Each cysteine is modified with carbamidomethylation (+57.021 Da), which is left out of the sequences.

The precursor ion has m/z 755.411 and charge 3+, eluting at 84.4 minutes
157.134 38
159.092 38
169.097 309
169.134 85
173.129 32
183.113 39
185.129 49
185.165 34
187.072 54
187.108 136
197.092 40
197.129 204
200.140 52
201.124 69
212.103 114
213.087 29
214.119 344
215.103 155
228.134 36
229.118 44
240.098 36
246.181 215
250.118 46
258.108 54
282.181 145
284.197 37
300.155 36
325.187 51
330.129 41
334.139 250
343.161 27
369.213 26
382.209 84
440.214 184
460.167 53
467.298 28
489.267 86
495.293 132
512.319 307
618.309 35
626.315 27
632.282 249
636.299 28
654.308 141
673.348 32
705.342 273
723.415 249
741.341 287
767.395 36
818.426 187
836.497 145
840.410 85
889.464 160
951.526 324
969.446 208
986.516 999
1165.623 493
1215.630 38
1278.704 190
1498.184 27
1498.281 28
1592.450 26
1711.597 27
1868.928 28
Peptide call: KGVNLPNIDVDLPALSEQDVK
Chance of being right: 99%
PTMs: none | Intensity explained: 75% | Bonds covered: 12 of 20 | Measured neutral mass: 2263.211 Da
Assigned peaks:
ion	m/z
y9	986.52
b11	1165.62
internal-VN	214.12
b9	951.53
b2-17	169.10
b5	512.32
y6	705.34
b7	723.42
y2	246.18
b12	1278.70
y7	818.43
internal-PNID	440.21
y8	889.46
internal-DV	215.10
internal-LPA	282.18
b8	836.50
internal-PNIDVD	654.31
internal-DV-28	187.11
b5-17	495.29
internal-PN	212.10
y4	489.27
b4-17	382.21
internal-LS	201.12
internal-EQ	258.11
internal-SEQD	460.17
internal-NL-28	200.14
internal-NLP	325.19
internal-AL	185.13
internal-ID	229.12
internal-DVD	330.13
internal-LS-18	183.11
internal-AL-28	157.13
internal-NL	228.13
internal-EQ-18	240.10
y5	618.31
internal-LS-28	173.13
internal-NID	343.16
internal-PALSEQ	626.32
internal-PALS	369.21

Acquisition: Enzymatic digestion was performed using trypsin. For these measurements the instrument was Q Exactive.